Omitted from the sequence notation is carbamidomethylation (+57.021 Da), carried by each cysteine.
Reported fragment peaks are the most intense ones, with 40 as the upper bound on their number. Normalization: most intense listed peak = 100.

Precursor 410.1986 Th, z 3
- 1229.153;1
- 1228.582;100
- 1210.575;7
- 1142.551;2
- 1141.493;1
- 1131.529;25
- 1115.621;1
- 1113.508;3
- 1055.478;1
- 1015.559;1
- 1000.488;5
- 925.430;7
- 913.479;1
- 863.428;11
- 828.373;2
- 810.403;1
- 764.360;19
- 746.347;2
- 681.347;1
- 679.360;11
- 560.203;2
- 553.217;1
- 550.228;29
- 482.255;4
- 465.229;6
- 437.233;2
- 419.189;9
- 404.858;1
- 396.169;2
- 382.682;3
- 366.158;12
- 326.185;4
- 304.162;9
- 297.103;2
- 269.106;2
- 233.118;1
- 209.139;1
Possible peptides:
#1 PMHVK[+86.0368]MDER | strong
Chemical formula: C51H85N15O16S2; Theoretical neutral mass: 1227.5740 Da; Cleavages seen: 7 of 8; From protein: Heterogeneous nuclear ribonucleoprotein M (Hnrnpm, Q9D0E1); Neutral mass: 1227.574 Da; Order not shown by the fragments: E8-R9
Assignments:
  233.118 b4 2+
  269.106 internal MH
  304.162 y2
  366.158 b3
  382.682 y5 2+
  419.189 y3
  437.233 a4
  465.229 b4
  550.228 y4
  679.360 b5
  746.347 y5-H2O
  764.360 y5
  810.403 b6
  863.428 y6
  925.430 b7
  1000.488 y7
  1113.508 y8-H2O
  1131.529 y8
  1228.582 p

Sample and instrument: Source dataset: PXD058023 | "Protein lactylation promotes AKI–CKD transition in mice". Sample: Mus musculus. The digestion used trypsin. Analysis was carried out on timsTOF Pro. Peaks come from MaxQuant's processed lists, in which most multiply charged fragments are given as 1+.